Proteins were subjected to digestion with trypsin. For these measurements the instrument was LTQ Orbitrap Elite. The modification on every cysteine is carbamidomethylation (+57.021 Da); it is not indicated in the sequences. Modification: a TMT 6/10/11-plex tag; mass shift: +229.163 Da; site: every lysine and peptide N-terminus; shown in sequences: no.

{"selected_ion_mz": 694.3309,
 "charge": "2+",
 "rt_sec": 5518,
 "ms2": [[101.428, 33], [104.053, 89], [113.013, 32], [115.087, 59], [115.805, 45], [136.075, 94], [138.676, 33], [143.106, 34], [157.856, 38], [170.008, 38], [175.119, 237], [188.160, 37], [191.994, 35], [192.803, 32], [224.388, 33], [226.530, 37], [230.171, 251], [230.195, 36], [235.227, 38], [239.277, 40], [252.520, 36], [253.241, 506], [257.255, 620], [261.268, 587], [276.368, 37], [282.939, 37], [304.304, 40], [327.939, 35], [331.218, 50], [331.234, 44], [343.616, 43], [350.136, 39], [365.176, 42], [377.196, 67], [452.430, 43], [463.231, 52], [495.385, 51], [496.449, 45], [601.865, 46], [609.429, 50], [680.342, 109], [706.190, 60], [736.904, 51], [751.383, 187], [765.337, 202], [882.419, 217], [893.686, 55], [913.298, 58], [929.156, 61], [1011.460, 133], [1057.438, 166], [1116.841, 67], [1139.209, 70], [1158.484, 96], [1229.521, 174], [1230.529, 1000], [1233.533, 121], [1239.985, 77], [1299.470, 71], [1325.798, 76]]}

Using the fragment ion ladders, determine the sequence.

The 2+ precursor ion, m/z 694.3309, has neutral mass 1386.647 Da.

We read the y series from the C-terminus, starting from water plus a proton (19.018):
y1 175.119: +156.101 = R
y3 377.196: +202.077 = possibly A + M, or D + S, or T + T
y(n) 765.337: +388.141 = a gap (residues unknown)
y(n) 1057.438: +292.101 = possibly E + Y
What remains between the final y ion and the whole peptide (MH+)? 330.22 = T with the terminal +229.16

The b series goes from the N-terminus, and its starting value is a proton (1.007):
b1 331.218: +330.211 = T with the terminal +229.16
b(n) 680.342: +349.124 = possibly W + Y
b(n) 751.383: +71.041 = A
b(n) 882.419: +131.036 = M
b(n) 1011.460: +129.041 = E
From the end of the b ladder to the whole peptide (MH+, less water): 358.18 = a gap (residues unknown)

Across the two ladders, b 680.342 to the complement of y 765.337: 57.02 = G

Result: T{292.101}GAME{202.077}R, incomplete where a mass is shown.

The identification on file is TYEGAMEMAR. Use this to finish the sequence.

The gap of 292.101 is YE, calculated 292.106.
The gap of 202.077 is MA, calculated 202.078.
The whole peptide comes to 1386.647 Da, against 1386.647 measured.

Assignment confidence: almost certain
Peak assignments: 104.053 = immonium M, 136.075 = immonium Y, 175.119 = y1, 230.171 = whole tag, 331.218 = b1, 350.136 = int YEG, 377.196 = y3, 680.342 = b4, 751.383 = b5, 765.337 = y7, 882.419 = b6, 1011.460 = b7, 1057.438 = y9